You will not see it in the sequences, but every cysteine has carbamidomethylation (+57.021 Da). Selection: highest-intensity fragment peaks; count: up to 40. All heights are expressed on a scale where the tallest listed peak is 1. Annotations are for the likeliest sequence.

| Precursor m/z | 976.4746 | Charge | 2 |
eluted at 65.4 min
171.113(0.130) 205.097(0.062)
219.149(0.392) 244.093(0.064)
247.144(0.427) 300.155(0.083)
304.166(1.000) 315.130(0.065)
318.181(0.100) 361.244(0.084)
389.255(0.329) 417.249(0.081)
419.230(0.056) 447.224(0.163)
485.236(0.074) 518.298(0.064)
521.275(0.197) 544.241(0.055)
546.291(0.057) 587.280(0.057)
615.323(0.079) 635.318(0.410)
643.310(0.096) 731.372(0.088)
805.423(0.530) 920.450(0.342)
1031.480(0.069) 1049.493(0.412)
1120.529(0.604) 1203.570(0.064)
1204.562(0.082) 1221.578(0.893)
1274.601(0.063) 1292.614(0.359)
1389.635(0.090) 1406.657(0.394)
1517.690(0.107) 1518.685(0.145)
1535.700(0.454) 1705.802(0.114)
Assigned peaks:
- b3, 304.166
- y11, 1221.578
- y10, 1120.529
- y7, 805.423
- y14, 1535.700
- b2, 247.144
- y9, 1049.493
- y5, 635.318
- y13, 1406.657
- a2, 219.149
- y12, 1292.614
- y8, 920.450
- a4, 389.255
- y4, 521.275
- internal-FGIE, 447.224
- y14-NH3, 1518.685
- internal-GI, 171.113
- y16, 1705.802
- y14-H2O, 1517.690
- internal-FGI, 318.181
- b6-NH3, 643.310
- y13-NH3, 1389.635
- b7, 731.372
- y3, 361.244
- internal-GIE, 300.155
- b4, 417.249
- y9-H2O, 1031.480
- internal-ENA, 315.130
- y11-H2O, 1203.570
- a5, 518.298
- internal-EN, 244.093
- y12-H2O, 1274.601
- internal-FG, 205.097
- b5, 546.291
Proposed peptide: VFGIENATAEDGINCTIK 0.99
Mods: only the fixed ones
Formula: C83H134N22O30S
Precursor error: -0.5 ppm
Matched intensity: 96%
Taxon: Entamoeba histolytica
Precursor neutral mass: 1950.935 Da
Order not shown by the fragments: V1-F2, G12-I13, T16-K18

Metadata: The sample was sourced from Entamoeba histolytica HM-1:IMSS. Sample details: strain: HM-1:IMSS; material: trophozoites; genotype: HA-EhRacM overexpression; treatment: DSP crosslinking; medium: BIS medium; extract: anti-HA co-immunoprecipitation eluate. Enzyme: trypsin. Acquisition instrument: Orbitrap Fusion Lumos.